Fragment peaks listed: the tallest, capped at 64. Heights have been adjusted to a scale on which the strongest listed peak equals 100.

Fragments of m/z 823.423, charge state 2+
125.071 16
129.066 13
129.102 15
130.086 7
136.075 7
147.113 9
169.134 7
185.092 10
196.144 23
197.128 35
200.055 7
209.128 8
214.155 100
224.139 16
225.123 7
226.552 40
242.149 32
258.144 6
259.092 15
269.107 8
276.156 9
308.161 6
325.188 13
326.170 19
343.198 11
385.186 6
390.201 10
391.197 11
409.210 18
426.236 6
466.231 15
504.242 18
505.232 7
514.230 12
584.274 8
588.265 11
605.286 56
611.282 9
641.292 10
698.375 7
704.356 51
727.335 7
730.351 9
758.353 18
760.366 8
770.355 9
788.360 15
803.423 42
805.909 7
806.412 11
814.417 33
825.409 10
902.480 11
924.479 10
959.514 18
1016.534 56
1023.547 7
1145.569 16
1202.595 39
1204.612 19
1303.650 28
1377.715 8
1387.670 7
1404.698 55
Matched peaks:
147.113,y1
276.156,y2
390.201,y3
504.242,y4
605.286,y5
704.356,y6
803.423,y7
902.480,y8
959.514,y9
1016.534,y10
1145.569,y11
1202.595,y12
1303.650,y13
1404.698,y14
242.149,b2
343.198,b3
129.102,y1-H2O
130.086,y1-NH3
258.144,y2-H2O
588.265,y5-NH3
1387.670,y14-NH3
224.139,b2-H2O
225.123,b2-NH3
325.188,b3-H2O
326.170,b3-NH3
426.236,b4-H2O
727.335,b8-NH3
825.409,b9-H2O
924.479,b10-H2O
1023.547,b11-H2O
214.155,a2
814.417,p-H2O++
Peptide matches:
- QITTGEGGVVVTNNEK (99%)
Modifications: none
Elemental formula: C68H116N20O27
Explained intensity: 65%
Cleavages seen: 14 of 15
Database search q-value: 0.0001
Protein: PLP-dependent enzyme possibly involved in cell wall biogenesis (Ferpe_0240, H9UA46)
Position in protein: 195-210
Protein's organism: Fervidobacterium pennivorans
Order taken from the database: Q1-I2

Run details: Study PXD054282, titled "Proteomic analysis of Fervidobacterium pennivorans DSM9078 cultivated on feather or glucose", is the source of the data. The sample derives from Fervidobacterium pennivorans DSM 9078. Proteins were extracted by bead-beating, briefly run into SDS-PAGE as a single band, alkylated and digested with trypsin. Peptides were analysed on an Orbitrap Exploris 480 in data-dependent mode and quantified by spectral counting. Conditions of this sample: strain: DSM 9078; genome: CP003260. Protease: trypsin. Instrument of acquisition: Orbitrap Exploris 480.